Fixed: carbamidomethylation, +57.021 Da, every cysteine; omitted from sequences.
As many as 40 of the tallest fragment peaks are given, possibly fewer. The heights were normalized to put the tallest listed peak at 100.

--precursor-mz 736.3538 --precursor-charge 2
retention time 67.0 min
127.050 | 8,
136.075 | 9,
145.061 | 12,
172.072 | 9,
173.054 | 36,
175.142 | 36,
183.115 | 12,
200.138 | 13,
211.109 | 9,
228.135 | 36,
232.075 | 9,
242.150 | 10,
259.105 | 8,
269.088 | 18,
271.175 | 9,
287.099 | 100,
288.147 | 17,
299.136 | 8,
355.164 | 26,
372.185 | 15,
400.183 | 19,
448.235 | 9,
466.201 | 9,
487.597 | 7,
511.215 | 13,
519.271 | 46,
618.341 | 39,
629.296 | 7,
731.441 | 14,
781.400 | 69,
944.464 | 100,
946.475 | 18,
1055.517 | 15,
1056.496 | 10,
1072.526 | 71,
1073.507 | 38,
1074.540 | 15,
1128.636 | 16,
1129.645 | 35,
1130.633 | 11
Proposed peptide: DGNIQYYVACIR, probability 99%
PTMs: only the fixed ones
Precursor mass error: +0.3 ppm
Matched intensity: 68%
Cleavages seen: 8 of 11
Source protein: Cps2T (cps2T, Q9ZII4)
Protein positions: 33-44
Organism: Streptococcus pneumoniae
Observed mass: 1470.693 Da
Ion assignments:
ion	m/z
Y immonium	136.075
a2	145.061
internal GN	172.072
b2	173.054
internal NI-28	200.138
internal NI	228.135
internal AC	232.075
internal IQ	242.150
a3	259.105
b3-18	269.088
y2-17	271.175
b3	287.099
a4	372.185
b4	400.183
y3	448.235
b5-17	511.215
y4	519.271
y5	618.341
y6	781.400
y7	944.464
y8	1072.526

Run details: The study covers Streptococcus pneumoniae TIGR4 and Streptococcus pneumoniae D39. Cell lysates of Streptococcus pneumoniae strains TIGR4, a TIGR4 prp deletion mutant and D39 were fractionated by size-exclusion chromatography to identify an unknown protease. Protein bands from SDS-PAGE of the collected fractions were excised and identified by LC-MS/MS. Sample details: strain: D39; genotype: wild type; material: cell lysate; extract: size-exclusion fractions 4-5, >10 kDa, SDS-PAGE band. Cleavage enzyme: trypsin. Spectrometer: Q Exactive HF.